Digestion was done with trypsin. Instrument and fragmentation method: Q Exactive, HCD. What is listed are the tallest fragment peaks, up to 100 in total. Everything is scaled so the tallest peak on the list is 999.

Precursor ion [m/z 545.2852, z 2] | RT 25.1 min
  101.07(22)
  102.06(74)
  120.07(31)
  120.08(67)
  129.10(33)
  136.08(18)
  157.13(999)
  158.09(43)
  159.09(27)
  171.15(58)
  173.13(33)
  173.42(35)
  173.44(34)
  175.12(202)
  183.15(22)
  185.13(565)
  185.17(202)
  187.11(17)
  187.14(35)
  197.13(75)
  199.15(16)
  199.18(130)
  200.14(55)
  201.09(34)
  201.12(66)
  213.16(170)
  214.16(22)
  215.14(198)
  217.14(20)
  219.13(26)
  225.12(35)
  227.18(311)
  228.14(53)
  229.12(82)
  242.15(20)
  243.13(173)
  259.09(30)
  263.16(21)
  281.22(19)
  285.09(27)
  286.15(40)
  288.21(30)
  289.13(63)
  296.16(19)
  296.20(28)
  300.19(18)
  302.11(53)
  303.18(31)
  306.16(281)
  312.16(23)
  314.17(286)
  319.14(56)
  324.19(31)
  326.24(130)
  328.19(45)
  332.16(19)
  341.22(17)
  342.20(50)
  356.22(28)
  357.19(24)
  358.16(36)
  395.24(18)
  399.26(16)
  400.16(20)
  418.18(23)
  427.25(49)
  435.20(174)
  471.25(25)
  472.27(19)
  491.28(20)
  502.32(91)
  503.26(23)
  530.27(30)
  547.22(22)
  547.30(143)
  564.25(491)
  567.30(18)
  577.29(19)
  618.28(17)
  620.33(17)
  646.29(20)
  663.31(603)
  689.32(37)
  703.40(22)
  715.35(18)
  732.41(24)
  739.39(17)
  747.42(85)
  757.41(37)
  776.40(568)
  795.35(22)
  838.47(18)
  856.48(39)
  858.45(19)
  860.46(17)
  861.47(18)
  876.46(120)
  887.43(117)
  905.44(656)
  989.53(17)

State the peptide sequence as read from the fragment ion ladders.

Precursor neutral mass is 1088.556 Da (m/z 545.2852, charge state 2+).

y ions: C-terminus first, starting mass water plus a proton (19.018):
y1 175.12: +156.10 = R
y2 306.16: +131.04 = M
y3 435.20: +129.04 = E
y4 564.25: +129.05 = E
y5 663.31: +99.06 = V
y6 776.40: +113.09 = L/I
y7 905.44: +129.04 = E
Remainder from the last y ion to MH+: 184.12 = a gap consistent with A + L/I

Reading from the N-terminal end, the b series starts at a proton (1.007):
b2 185.13: +184.12 = a gap consistent with A + L/I
b3 314.17: +129.04 = E
b4 427.25: +113.08 = L/I

Partial sequence: {184.12}ELVEEMR. L = Leu or Ile.

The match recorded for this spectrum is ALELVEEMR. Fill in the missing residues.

184.12 Da is AL, whose residues add up to 184.121.
Calculated mass 1088.554 Da; observed 1088.556 Da.

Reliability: confident
Annotation:
mz,ion
102.06,imm. E
157.13,a2
158.09,y1-NH3
175.12,y1
185.13,b2
185.17,int. LV-CO
201.12,int. VE-CO
213.16,int. LV
215.14,int. LE-CO
225.12,int. LE-H2O
229.12,int. VE
243.13,int. LE
259.09,int. EE
289.13,y2-NH3
296.16,b3-H2O
306.16,y2
314.17,b3
324.19,int. ELV-H2O
332.16,y5++
342.20,int. ELV
356.22,int. LEL
358.16,int. VEE
399.26,a4
418.18,y3-NH3
427.25,b4
435.20,y3
471.25,int. ELVE
547.22,y4-NH3
564.25,y4
646.29,y5-NH3
663.31,y5
776.40,y6
887.43,y7-H2O
905.44,y7